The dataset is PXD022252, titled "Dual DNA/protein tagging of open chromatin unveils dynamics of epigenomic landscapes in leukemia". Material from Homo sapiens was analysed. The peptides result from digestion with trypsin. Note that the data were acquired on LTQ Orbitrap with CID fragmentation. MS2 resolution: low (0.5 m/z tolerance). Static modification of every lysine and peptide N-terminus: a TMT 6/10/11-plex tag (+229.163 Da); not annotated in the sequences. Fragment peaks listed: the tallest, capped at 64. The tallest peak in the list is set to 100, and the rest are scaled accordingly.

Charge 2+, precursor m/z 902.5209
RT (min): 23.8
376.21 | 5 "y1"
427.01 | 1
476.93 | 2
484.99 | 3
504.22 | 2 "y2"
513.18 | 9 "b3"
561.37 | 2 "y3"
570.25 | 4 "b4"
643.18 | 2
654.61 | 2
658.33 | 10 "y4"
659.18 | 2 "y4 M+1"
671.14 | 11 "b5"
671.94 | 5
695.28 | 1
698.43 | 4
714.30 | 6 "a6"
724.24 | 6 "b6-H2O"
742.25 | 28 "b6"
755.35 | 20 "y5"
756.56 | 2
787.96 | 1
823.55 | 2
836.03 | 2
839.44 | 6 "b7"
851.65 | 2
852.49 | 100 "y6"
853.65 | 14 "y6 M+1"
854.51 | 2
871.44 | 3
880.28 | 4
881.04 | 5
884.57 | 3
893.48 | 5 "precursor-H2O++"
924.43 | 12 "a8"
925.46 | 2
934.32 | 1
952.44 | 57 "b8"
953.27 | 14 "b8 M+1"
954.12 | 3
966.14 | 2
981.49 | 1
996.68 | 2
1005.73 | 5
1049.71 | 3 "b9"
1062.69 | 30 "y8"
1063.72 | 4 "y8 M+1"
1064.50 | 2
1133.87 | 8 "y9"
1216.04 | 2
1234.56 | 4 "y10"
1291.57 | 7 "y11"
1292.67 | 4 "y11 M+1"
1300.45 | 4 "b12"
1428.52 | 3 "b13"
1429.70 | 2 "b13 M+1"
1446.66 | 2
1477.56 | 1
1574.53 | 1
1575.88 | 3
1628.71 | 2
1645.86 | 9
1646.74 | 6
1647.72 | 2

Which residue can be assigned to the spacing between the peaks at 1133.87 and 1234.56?
A residue mass of 101.05, that of threonine (T), matches the observed gap of 100.69.

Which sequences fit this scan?
PGEGTAPLPPPGQK
Conf.: confident, 99%

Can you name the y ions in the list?
y1, y2, y3, y4, y5, y6, y8, y9, y10 and y11.